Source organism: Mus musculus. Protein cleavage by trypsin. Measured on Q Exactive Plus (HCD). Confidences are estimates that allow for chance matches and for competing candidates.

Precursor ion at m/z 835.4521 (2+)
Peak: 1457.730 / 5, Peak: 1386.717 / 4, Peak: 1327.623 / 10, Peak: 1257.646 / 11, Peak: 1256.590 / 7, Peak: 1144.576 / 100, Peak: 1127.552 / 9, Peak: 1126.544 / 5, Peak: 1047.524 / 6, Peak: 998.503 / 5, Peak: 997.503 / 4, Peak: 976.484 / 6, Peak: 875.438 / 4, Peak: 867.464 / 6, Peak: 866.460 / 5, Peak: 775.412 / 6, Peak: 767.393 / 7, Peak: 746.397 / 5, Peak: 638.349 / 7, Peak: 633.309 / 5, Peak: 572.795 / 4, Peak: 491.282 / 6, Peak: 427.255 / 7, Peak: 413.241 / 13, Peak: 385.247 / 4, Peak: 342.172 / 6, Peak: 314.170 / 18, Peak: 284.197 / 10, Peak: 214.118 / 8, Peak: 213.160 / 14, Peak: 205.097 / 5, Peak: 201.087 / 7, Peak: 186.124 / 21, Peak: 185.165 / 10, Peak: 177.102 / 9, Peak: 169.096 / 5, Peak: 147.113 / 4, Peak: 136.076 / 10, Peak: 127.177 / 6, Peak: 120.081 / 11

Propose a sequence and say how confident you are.
#1 VLAELPATELVQAC[Carbamidomethyl]R - high

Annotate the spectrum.
m/z 633.309: y5
m/z 746.397: y6
m/z 875.438: y7
m/z 976.484: y8
m/z 1047.524: y9
m/z 1144.576: y10
m/z 572.795: y10++
m/z 1257.646: y11
m/z 1386.717: y12
m/z 1457.730: y13
m/z 213.160: b2
m/z 284.197: b3
m/z 413.241: b4
m/z 1127.552: y10-NH3
m/z 185.165: a2
m/z 385.247: a4
m/z 169.096: internal PA
m/z 201.087: internal AE
m/z 314.170: internal LAE
m/z 427.255: internal LAEL
Likely interfering peptide: NVQAEEMVEFSSGLK [z=2] - y1 147.113, b2 214.118, y5 491.282, y6 638.349, y7 767.393, y8 866.460, y9 997.503, y10 1126.544